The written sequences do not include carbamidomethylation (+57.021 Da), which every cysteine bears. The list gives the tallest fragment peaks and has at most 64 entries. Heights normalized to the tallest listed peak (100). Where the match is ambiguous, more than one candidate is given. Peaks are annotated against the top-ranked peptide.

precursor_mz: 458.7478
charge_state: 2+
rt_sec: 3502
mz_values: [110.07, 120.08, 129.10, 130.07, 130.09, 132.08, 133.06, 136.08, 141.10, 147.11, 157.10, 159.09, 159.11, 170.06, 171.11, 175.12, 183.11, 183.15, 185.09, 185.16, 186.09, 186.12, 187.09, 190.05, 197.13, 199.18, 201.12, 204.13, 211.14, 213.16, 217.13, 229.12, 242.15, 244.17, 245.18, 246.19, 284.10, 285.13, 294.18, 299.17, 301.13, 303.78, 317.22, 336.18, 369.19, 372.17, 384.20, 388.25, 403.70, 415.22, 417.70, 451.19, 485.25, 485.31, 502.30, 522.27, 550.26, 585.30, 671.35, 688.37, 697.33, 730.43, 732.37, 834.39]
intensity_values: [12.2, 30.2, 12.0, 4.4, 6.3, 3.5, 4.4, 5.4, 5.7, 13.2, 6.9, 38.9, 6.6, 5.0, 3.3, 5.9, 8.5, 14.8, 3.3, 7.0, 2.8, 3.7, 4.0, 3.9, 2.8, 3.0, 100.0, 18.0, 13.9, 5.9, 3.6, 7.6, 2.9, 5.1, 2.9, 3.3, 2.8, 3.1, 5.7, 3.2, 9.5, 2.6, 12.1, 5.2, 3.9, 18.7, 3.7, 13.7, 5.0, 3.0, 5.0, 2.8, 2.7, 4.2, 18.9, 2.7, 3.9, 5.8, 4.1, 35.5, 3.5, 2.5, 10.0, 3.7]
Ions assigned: 147.11 y1 +K; 204.13 y2 +G; 317.22 y3 +L; 388.25 y4 +A; 502.30 y5 +N; 688.37 y6 +W; 229.12 b2 +DL; 129.10 y1-H2O; 130.09 y1-NH3; 186.12 y2-H2O; 671.35 y6-NH3; 336.18 y6-NH3++; 201.12 a2; 171.11 internal LG; 186.09 internal NA; 242.15 internal ALG; 299.17 internal NAL; 301.13 internal WN; 372.17 internal WNA; 485.25 internal LWNA; 159.09 W immonium
Peptide: DLWNALGK 0.99
Formula: C42H65N11O12 | Calculated mass: 915.4814 Da | Precursor error: -0.4 ppm | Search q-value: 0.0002 | Residues the ladder does not order: D1-L2

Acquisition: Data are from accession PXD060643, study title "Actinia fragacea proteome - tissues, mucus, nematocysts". organism=Actinia fragacea. Recorded for this sample: material: nematocysts; extract: SDT buffer protein extract, trypsin digest. Digested with trypsin. The measurements were made on Q Exactive HF.